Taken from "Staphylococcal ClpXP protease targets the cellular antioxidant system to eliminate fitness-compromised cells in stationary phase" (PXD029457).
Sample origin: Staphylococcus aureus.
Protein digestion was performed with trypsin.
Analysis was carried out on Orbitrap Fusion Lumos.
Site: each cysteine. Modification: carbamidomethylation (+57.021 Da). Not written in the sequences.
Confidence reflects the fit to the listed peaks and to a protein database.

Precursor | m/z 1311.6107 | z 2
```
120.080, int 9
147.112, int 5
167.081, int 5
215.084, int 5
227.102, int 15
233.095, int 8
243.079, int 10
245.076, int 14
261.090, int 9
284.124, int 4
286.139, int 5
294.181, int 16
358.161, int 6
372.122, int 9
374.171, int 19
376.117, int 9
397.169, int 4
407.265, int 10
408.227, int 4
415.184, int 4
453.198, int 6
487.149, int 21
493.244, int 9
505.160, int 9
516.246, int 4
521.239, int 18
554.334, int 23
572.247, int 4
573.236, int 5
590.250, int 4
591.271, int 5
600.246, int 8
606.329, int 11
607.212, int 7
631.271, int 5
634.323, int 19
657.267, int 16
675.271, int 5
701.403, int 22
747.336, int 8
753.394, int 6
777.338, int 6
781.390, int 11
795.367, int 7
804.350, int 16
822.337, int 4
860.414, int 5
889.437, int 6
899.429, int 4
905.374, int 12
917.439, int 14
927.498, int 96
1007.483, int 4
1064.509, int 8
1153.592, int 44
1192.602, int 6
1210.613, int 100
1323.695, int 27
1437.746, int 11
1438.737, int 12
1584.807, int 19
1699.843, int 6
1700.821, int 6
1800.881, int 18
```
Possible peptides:
1) EMEDLGFTDFNLGPEPEFFLFK (confident, 99%)
Modified residues: none; Elemental formula: C124H172N24O37S; Calculated mass: 2621.2036 Da; Explained intensity: 77%; Bond coverage: 16 of 21; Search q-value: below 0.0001; Neutral mass: 2621.207 Da; Stretches of unproven order: E1-M2, E3-D4, L5-G6, P14-E15, P16-E17
Ions assigned: 120.080: imm F, 147.112: y1, 227.102: int(PE), 233.095: a2, 243.079: b2-H2O, 245.076: int(ED), 261.090: b2, 284.124: int(GPE), 286.139: int(DLG), 294.181: y2, 358.161: int(EDL), 372.122: b3-H2O, 374.171: int(PEF), 376.117: int(MED), 407.265: y3, 408.227: int(FFL), 415.184: int(EDLG), 453.198: int(PEPE), 487.149: b4-H2O, 505.160: b4, 521.239: int(PEFF), 554.334: y4, 634.323: int(PEFFL), 675.271: b6, 701.403: y5, 747.336: int(PEPEFF), 781.390: int(PEFFLF), 822.337: b7, 905.374: b8-H2O, 927.498: y7, 1153.592: y9, 1192.602: y10-H2O, 1210.613: y10, 1323.695: y11, 1437.746: y12, 1584.807: y13, 1699.843: y14, 1800.881: y15